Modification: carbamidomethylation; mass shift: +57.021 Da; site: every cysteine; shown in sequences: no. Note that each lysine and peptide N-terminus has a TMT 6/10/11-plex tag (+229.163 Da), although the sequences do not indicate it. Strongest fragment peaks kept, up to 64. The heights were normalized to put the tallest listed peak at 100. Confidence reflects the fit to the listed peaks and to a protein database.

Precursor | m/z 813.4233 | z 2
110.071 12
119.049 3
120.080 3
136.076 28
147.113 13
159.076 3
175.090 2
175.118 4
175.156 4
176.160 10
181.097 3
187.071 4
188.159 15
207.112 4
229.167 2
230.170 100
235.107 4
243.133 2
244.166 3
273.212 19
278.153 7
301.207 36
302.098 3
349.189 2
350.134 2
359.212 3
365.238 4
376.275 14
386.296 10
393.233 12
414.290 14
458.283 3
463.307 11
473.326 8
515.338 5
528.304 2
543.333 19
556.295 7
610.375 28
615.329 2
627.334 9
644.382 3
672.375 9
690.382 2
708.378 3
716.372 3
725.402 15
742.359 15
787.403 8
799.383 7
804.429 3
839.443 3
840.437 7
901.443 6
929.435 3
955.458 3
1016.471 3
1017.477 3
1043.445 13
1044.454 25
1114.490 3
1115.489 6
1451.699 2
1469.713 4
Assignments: cleaved tag 230.170; b1 301.207; y3 610.375; a1 273.212; b3 543.333; y4 725.402; b2 414.290; y1 376.275; y2 463.307; a2 386.296; b4 672.375; b5 787.403; b6 901.443; a3 515.338; b7 iso1 1017.477; Imm-F 120.080; y5 839.443; b7 1016.471; a4 644.382; y4-NH3 708.378; int(N[+0.9840]FS) 350.134
First choice: AIEEN[+0.9840]NN[+0.9840]FSK [weak, 60%] / ALEEN[+0.9840]NN[+0.9840]FSK [very weak, 30%] / AIEENN[+0.9840]N[+0.9840]FSK [very weak, 10%]

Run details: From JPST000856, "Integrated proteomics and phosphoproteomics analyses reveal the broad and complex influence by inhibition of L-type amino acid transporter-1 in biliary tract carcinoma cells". Sample: Homo sapiens. The sample: strain: KKU-100; material: biliary tract cancer cells; extract: whole proteome. Digestion protease: trypsin. Instrument = Q Exactive.